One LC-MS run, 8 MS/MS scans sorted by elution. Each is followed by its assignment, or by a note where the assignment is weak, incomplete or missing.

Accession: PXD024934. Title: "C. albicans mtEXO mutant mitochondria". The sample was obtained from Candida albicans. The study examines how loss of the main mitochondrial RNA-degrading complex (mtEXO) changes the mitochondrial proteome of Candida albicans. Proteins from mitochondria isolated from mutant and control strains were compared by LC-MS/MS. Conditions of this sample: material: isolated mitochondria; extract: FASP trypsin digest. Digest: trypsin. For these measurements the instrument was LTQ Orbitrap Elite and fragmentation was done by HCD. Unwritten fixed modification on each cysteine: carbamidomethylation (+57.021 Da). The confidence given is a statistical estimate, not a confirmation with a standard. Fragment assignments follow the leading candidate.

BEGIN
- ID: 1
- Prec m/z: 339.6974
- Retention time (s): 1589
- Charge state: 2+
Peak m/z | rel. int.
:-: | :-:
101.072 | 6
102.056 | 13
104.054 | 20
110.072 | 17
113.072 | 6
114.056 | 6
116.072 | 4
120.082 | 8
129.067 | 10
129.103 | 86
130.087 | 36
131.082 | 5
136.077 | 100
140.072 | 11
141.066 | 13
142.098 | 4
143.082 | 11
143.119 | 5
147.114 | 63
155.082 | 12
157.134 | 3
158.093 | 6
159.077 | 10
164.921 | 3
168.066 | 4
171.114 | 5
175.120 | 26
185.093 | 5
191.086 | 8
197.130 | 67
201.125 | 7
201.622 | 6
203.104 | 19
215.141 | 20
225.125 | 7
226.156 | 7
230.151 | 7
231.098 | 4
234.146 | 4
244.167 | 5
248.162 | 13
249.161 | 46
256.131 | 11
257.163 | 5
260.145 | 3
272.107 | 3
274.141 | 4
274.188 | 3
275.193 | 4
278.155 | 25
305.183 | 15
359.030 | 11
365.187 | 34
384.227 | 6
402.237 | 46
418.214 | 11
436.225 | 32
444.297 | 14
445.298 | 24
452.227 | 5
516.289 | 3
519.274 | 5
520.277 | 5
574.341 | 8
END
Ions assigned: none made
Match: unknown
Measured neutral mass: 677.380 Da

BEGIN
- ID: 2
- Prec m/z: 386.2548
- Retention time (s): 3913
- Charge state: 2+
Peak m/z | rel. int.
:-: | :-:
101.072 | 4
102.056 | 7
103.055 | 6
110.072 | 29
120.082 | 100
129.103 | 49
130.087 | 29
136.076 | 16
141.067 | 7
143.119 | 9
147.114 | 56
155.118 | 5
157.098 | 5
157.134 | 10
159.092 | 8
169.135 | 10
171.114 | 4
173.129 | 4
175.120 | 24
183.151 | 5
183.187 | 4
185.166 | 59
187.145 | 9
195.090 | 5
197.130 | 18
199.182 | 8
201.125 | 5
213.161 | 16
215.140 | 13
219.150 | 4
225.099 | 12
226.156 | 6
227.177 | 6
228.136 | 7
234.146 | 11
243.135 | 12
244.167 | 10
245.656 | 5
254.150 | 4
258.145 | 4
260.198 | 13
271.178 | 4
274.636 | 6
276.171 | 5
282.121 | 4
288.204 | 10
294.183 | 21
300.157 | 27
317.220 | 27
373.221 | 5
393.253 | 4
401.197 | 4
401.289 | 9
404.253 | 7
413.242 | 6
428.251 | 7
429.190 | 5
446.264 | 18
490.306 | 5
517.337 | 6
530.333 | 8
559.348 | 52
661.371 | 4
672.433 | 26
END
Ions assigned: y(1) +K at 147.114, y(2) +L at 260.198, y(3) +G at 317.220, y(4) +E at 446.264, y(5) +L at 559.348, y(6) +L at 672.433, b(2) +VL at 213.161, y(1)-H2O at 129.103, y(1)-NH3 at 130.087, y(4)-H2O at 428.251, a(2) at 185.166, int(LEG) at 300.157, int(LLEG) at 413.242, Imm-E at 102.056
Match: VLLEGLK 98%
Monoisotopic mass: 770.4902 Da; Precursor error: +6.3 ppm; Intensity explained: 44%; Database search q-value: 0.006; Protein match: Ubiquinone biosynthesis O-methyltransferase, mitochondrial (COQ3, O93995); Measured neutral mass: 770.495 Da; Stretches of unproven order: none

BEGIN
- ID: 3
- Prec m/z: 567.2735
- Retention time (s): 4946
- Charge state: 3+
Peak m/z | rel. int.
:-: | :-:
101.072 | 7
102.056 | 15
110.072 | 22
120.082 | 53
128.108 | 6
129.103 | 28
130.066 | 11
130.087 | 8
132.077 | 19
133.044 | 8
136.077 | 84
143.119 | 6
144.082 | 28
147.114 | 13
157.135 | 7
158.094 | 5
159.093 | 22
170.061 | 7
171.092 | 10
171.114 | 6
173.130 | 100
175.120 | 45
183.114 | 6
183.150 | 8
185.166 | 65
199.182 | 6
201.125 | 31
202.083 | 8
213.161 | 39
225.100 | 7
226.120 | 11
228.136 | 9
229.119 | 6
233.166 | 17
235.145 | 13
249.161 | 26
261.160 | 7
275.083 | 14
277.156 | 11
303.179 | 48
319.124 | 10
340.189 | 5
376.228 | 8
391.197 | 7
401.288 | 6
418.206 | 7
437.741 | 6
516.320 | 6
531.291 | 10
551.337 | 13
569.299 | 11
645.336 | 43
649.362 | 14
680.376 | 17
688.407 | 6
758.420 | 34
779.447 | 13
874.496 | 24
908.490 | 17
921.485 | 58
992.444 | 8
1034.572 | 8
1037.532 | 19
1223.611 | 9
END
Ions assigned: none made
Match: not identified
Measured neutral mass: 1698.799 Da
Some peaks fit a peptide that may have been co-isolated: VLYLNLDQR (2+), giving y(1) at 175.120, b(2) at 213.161, y(2) at 303.179, y(3) at 418.206, y(4) at 531.291, y(5) at 645.336, y(6) at 758.420, y(7) at 921.485

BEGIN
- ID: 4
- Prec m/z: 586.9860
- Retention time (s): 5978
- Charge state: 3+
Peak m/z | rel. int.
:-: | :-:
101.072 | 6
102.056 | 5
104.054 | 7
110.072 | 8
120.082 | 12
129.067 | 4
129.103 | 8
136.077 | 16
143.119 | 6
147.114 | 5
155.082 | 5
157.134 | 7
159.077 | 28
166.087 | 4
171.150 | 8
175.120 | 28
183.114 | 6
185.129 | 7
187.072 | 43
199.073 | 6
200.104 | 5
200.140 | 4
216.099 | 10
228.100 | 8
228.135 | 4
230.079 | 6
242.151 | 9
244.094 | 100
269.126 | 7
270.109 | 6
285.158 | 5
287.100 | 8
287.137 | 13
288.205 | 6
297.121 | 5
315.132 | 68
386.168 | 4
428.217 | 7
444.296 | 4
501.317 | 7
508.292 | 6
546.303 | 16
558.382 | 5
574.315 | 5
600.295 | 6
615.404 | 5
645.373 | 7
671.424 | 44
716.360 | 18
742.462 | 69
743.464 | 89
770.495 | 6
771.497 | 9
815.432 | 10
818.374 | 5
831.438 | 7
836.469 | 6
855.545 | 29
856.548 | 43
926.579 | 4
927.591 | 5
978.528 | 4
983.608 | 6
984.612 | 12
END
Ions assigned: y(1) +R at 175.120, y(2) +I at 288.205, y(5) +GSN at 546.303, y(6) +V at 645.373, y(8) +DA at 831.438, b(6) at 716.360, b(7) +V at 815.432, Imm-E at 102.056
Match: RTETIDVLDAVGSNIR 90%
Monoisotopic mass: 1757.9272 Da; Precursor error: +5.1 ppm; Intensity explained: 11%; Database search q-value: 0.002; Protein match: NADH-ubiquinone oxidoreductase 78 kDa subunit, mitochondrial (CAALFM_CR10140WA, A0A1D8PU51); Measured neutral mass: 1757.936 Da; Stretches of unproven order: R1-D6, D9-A10, G12-N14

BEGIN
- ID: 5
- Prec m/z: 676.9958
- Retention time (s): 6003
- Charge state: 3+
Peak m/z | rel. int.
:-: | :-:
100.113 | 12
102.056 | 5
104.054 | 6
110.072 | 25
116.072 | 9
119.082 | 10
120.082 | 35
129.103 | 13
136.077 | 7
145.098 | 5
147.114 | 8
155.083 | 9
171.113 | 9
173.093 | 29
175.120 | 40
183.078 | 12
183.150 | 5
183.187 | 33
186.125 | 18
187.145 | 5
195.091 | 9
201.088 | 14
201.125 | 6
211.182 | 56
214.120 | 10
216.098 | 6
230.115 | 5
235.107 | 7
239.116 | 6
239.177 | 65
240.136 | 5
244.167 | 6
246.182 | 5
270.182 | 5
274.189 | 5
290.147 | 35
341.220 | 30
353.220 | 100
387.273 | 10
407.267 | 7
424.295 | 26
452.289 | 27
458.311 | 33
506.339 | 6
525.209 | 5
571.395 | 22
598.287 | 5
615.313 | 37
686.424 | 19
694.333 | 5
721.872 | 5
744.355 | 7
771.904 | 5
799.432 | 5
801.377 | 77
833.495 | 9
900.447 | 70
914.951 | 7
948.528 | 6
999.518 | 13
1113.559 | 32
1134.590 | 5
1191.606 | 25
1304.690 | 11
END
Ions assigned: none made
Match: unassigned
Measured neutral mass: 2027.966 Da

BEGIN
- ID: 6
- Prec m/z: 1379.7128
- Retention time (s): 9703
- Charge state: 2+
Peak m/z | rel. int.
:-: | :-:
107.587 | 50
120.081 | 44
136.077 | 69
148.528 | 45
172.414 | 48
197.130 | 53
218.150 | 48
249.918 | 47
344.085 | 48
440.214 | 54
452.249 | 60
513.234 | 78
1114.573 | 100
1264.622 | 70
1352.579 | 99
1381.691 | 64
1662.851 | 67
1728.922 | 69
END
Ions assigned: none made
Match: unassigned
Measured neutral mass: 2757.411 Da

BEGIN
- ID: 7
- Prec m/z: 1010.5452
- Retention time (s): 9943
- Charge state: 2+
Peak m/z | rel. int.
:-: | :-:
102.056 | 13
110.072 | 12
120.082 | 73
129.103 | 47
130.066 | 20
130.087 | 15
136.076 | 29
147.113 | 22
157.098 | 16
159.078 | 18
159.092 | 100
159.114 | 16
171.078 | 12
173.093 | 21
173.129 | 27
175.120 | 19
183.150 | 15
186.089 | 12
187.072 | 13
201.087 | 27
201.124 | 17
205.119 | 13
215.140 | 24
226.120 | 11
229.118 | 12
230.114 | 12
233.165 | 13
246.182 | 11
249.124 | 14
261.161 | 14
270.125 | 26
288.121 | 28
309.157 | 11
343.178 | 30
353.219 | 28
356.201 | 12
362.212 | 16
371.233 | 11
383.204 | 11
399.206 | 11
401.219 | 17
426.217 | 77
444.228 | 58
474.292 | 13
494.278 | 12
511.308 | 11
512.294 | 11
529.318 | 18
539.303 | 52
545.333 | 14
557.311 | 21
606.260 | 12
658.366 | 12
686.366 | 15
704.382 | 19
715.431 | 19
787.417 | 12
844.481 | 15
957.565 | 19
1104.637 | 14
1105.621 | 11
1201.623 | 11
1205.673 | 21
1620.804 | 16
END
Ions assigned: none made
Match: unidentified
Measured neutral mass: 2019.076 Da

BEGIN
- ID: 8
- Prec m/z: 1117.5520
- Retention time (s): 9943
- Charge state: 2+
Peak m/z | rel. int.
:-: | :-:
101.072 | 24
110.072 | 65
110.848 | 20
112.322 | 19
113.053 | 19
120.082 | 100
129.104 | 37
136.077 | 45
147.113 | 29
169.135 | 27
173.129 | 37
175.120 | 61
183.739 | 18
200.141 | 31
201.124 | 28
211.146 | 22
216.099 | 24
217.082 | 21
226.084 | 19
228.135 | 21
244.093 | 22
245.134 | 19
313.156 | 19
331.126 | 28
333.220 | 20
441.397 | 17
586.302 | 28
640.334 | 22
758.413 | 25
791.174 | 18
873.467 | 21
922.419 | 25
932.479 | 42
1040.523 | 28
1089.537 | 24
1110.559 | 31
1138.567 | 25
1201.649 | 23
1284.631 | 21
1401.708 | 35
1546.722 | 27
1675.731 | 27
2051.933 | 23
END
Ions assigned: none made
Match: unassigned
Measured neutral mass: 2233.089 Da